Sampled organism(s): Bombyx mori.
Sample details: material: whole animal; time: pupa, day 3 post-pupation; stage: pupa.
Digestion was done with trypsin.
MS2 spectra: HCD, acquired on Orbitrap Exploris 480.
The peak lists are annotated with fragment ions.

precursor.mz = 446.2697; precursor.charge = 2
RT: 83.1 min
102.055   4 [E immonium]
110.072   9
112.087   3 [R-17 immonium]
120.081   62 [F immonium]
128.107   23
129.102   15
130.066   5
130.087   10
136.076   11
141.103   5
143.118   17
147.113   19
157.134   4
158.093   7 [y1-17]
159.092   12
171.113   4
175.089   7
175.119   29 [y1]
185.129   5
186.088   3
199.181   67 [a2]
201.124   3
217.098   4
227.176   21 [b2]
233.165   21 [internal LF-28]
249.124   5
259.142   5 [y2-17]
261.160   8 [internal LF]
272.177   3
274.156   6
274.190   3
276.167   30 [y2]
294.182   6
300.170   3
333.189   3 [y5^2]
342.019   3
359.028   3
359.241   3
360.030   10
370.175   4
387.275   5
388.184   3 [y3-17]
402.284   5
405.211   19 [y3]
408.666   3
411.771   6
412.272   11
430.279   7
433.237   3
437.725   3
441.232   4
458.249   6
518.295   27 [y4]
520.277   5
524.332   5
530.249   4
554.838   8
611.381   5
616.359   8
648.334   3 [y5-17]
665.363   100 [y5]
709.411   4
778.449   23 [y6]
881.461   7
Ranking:
#1 LLFIETR, probability 0.99
Mods: none | Theoretical neutral mass: 890.5226 Da | Precursor error: +2.6 ppm | Intensity explained: 59% | Bonds covered: 6 of 6 | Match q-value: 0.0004 | Source protein: Letm1 RBD domain-containing protein (A0A8R2AQE0) | Residues: 130-136 | Species: Bombyx mori | Measured neutral mass: 890.525 Da